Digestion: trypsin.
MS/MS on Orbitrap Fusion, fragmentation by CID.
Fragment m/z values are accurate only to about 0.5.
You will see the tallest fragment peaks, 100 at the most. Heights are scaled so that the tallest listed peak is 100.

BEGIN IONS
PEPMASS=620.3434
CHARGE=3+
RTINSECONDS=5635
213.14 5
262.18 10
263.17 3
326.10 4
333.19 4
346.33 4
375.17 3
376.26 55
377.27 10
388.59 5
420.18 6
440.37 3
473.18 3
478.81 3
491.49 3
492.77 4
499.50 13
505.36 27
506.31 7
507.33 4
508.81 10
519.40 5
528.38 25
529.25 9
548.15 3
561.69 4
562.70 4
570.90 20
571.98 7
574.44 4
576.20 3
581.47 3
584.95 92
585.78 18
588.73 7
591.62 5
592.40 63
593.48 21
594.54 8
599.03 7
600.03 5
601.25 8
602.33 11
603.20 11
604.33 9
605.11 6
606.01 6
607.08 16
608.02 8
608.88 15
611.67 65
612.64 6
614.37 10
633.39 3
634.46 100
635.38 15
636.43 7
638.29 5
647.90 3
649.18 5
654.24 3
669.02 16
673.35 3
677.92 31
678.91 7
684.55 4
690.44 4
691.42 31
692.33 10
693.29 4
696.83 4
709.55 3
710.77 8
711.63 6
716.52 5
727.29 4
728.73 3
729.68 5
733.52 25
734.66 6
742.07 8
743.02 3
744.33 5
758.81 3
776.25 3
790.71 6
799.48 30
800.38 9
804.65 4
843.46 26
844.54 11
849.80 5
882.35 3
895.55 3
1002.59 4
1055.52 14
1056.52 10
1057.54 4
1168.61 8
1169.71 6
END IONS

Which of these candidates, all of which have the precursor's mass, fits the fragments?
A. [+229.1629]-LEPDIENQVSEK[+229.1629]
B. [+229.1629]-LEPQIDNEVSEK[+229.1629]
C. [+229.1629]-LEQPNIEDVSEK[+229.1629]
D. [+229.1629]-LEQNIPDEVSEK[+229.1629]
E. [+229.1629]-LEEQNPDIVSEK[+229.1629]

(E)

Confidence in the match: high, 99%
Fragment ions: y1 (376.26), y1 13C (377.27), y2 (505.36), y2 13C (506.31), y7^2 (508.81), b7^2 (528.38), b8^2 (584.95), y3 (592.40), y3 13C (593.48), prec-H2O^3 (614.37), b9^2 (634.46), b10-H2O^2 (669.02), b10^2 (677.92), y4 (691.42), y4 13C (692.33), b11-H2O^2 (733.52), y5 (804.65), b5 (843.46), b5 13C (844.54), b7 (1055.52), b7 13C (1056.52), b8 (1168.61), b8 13C (1169.71)